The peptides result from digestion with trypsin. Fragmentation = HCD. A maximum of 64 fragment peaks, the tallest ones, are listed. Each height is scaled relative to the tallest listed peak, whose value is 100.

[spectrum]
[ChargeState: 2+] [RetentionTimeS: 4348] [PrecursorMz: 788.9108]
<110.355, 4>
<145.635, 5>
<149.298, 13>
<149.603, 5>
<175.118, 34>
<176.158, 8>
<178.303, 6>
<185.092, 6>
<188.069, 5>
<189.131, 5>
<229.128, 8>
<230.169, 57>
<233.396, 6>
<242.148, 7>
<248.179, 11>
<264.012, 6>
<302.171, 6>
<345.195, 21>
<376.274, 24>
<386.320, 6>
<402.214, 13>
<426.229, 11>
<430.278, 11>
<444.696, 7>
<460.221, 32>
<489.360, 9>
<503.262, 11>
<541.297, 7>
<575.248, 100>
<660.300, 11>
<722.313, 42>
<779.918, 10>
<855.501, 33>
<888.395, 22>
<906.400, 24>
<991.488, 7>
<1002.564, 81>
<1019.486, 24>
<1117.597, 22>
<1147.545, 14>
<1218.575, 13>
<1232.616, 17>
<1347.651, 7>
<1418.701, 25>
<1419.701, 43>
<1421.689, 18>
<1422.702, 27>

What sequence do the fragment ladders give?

Precursor: m/z 788.9108; charge: 2+; neutral mass: 1575.807 Da.

y series read C-terminus first; origin at water plus a proton (19.018):
y1 175.118: +156.100 = R
y? 430.278: +255.160 = a gap, perhaps R + V
y? 855.501: +425.223 = a gap, left open
y? 1002.564: +147.063 = F
y? 1117.597: +115.033 = D
y? 1232.616: +115.019 = D
Going from the last y ion to the whole peptide (MH+): 344.20 = D with the terminal +229.16

b series (read from the N-terminus; start 1.007, a proton):
b1 345.195: +344.188 = D with the terminal +229.16
b2 460.221: +115.026 = D
b3 575.248: +115.027 = D
b4 722.313: +147.065 = F
b6 906.400: +184.087 = a gap, perhaps P + S
b7 1019.486: +113.086 = L/I
b8 1147.545: +128.059 = Q
b9 1218.575: +71.030 = A
From the final b ion to the full peptide (MH+, water subtracted): 340.23 = a gap, left open

Across the two ladders, b 1218.575 to the complement of y 175.118: 184.13 = a gap, perhaps A + L/I

Result: (tmt)-DDDF(184.087 Da)LQA(184.13 Da)R, incomplete where a mass is shown. L is written for L/I.

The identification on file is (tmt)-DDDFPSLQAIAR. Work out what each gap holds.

Gap 184.087 -> PS (184.085)
Gap 184.13 -> IA (184.121)
Calculated mass 1575.810 Da; observed 1575.807 Da.

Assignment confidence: 0.99
Peak annotations: y1 (175.118); y4 (430.278); y8 (855.501); y9 (1002.564); y10 (1117.597); y11 (1232.616); b1 (345.195); b2 (460.221); b3 (575.248); b4 (722.313); b6 (906.400); b7 (1019.486); b8 (1147.545); b9 (1218.575); y2-17 (229.128); y5-17 (541.297); b6-18 (888.395); a7 (991.488); PS internal (185.092); LQ internal (242.148); PSLQ internal (426.229); intact tag (230.169)